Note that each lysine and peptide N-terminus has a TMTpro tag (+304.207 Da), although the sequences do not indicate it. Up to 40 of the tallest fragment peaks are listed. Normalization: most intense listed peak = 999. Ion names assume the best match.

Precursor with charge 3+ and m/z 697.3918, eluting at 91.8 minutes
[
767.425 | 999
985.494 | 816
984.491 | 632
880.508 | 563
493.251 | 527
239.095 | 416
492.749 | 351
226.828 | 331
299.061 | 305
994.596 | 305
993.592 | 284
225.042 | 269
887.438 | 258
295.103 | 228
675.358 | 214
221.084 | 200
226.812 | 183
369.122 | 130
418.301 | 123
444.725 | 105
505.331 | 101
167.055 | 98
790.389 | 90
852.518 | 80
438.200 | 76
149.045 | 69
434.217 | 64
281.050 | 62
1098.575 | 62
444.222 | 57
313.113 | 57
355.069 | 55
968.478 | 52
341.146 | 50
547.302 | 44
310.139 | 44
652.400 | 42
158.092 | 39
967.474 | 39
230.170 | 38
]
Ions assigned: 767.425 = b4 | 984.491 = y9 | 880.508 = b5 | 492.749 = y9^2 | 994.596 = b6+i | 993.592 = b6 | 887.438 = y8 | 675.358 = y6 | 418.301 = b1 | 505.331 = b2 | 790.389 = y7 | 852.518 = a5 | 438.200 = PPDQ internal | 434.217 = y4 | 444.222 = y8^2 | 341.146 = PDQ internal | 547.302 = y5 | 310.139 = PPD internal | 652.400 = b3 | 158.092 = y1-17 | 967.474 = y9-17
Peptide matches:
  LSFDILIPPDQIMGAR: almost certain
Intensity explained: 53%
Bond coverage: 12 of 15
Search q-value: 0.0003
Observed mass: 2089.154 Da
Order not fixed by the main ion series: M13-R16

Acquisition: The digest was prepared with trypsin. Instrument = Orbitrap Fusion Lumos.